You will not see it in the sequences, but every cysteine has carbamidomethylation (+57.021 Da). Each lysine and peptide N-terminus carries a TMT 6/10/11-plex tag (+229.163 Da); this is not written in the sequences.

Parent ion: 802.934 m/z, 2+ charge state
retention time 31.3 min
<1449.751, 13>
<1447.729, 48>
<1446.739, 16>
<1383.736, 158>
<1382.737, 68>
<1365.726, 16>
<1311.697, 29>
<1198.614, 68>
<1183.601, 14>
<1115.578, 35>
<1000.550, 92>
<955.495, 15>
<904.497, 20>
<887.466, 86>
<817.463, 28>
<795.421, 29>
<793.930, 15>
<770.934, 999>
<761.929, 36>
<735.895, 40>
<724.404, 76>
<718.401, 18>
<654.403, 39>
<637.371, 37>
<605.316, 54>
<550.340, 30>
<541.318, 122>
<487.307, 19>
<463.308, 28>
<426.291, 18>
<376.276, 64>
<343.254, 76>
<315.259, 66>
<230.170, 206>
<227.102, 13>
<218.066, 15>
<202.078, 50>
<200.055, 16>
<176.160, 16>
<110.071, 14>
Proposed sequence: LM(ox)DIYSSSSK
Match probability: 99%
PTMs: oxidation on M2
Chemical formula: C64[13C]8H119N13[15N]2O23S
Matched intensity: 78%
Protein: Small ribosomal subunit protein uS10 (rpsJ, A0A0N0ZUR8)
Measured neutral mass: 1603.853 Da
Order not fixed by the main ion series: none
Fragment matches: y1 +K (376.28) | y2 +S (463.31) | y3 +S (550.34) | y4 +S (637.37) | y5 +S (724.40) | y6 +Y (887.47) | y7 +I (1000.55) | y8 +D (1115.58) | b1 +L (343.25) | b3 +M(ox)D (605.32) | b4 +I (718.40) | y9-CH4SO (1198.61) | b2-CH4SO (426.29) | b3-CH4SO (541.32) | b4-CH4SO (654.40) | b5-CH4SO (817.46) | b6-CH4SO (904.50) | a1 (315.26) | precursor-CH4SO 2+ (770.93) | precursor-H2O 2+ (793.93) | tag ion (230.17)

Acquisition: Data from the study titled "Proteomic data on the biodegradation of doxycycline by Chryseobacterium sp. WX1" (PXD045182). The analysed material came from Chryseobacterium sp. P567. Recorded for this sample: strain: WX1; material: cells; time: 24 h; medium: doxycycline degradation medium. Digestion: trypsin. MS instrument: Orbitrap Exploris 480 | fragmentation: HCD.